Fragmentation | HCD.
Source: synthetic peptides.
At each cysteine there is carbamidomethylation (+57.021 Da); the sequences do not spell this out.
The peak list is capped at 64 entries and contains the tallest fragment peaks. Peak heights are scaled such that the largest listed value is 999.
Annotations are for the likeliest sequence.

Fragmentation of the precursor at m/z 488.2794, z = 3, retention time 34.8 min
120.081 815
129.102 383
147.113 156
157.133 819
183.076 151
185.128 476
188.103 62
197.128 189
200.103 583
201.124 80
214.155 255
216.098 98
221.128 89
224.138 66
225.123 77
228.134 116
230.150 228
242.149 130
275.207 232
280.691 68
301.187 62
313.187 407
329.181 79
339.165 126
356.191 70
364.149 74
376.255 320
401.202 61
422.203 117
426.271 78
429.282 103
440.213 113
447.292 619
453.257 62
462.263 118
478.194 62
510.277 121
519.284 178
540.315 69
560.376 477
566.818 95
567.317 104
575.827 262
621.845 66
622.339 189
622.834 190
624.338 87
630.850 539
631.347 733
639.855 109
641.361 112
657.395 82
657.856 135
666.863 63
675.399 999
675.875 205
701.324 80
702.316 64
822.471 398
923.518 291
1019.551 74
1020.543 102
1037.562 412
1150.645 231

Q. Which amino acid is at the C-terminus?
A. Lysine (K)

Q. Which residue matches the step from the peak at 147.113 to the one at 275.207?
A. The gap comes to 128.094. The residue that fits is lysine (K), residue mass 128.095.

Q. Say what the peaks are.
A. 120.081 immonium F, 129.102 y1-18, 147.113 y1, 157.133 a2, 185.128 b2, 188.103 internal NT-28, 200.103 internal AQ, 214.155 internal QL-28, 216.098 internal NT, 228.134 internal LN, 230.150 internal TK, 242.149 internal QL, 275.207 y2, 280.691 y5^2, 301.187 internal ATK, 313.187 b3, 329.181 internal LNT, 356.191 internal QLN, 364.149 internal TFD, 376.255 y3, 401.202 internal DIAT, 426.271 b4, 429.282 y4-18, 447.292 y4, 453.257 y8-18^2, 462.263 y8^2, 478.194 internal NTFD, 510.277 y9-18^2, 519.284 y9^2, 540.315 b5, 560.376 y5, 566.818 y10-18^2, 567.317 y10-17^2, 575.827 y10^2, 624.338 b6-17, 630.850 y11-18^2, 631.347 y11-17^2, 639.855 y11^2, 641.361 b6, 657.395 y6-18, 666.863 y12-17^2, 675.399 y6, 822.471 y7, 923.518 y8, 1019.551 y9-18, 1020.543 y9-17, 1037.562 y9, 1150.645 y10

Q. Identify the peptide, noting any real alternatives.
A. LAQLNTFDIATKK - 99%